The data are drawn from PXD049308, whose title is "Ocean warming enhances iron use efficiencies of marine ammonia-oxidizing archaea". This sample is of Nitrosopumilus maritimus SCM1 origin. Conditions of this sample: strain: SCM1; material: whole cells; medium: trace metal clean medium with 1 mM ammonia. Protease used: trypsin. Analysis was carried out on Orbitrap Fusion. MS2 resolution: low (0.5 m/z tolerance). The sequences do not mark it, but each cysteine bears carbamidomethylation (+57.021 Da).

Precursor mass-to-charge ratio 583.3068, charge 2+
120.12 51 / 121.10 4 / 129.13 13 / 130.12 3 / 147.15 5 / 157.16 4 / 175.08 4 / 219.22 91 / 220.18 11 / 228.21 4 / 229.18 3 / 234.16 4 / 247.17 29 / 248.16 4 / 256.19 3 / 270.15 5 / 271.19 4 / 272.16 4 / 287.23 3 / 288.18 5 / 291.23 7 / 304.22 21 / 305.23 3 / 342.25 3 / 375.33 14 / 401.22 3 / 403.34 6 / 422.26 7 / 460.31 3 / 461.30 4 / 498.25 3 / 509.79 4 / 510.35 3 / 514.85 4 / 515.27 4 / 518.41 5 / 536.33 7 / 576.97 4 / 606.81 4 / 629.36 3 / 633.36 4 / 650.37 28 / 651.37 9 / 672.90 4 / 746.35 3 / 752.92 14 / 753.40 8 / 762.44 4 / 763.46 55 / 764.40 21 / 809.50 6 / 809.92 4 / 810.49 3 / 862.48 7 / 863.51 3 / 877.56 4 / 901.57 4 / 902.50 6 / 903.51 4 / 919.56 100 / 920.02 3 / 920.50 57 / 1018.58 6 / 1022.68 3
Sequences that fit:
1. FVGVINNMGSK: firm
Calculated mass: 1164.5961 Da
Intensity explained: 63%
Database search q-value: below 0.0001
Protein's organism: Nitrosopumilus maritimus
Observed mass: 1164.599 Da
Order taken from the database: none
Fragment annotation:
129.13 → y1-H2O
147.15 → y1
219.22 → a2
234.16 → y2
247.17 → b2
291.23 → y3
304.22 → b3
375.33 → a4
403.34 → b4
422.26 → y4
460.31 → y9++
509.79 → y10++
536.33 → y5
633.36 → y6-NH3
650.37 → y6
651.37 → y6 M+1
763.46 → y7
764.40 → y7 M+1
862.48 → y8
863.51 → y8 M+1
901.57 → y9-H2O
902.50 → y9-NH3
903.51 → y9-NH3 M+1
919.56 → y9
1018.58 → y10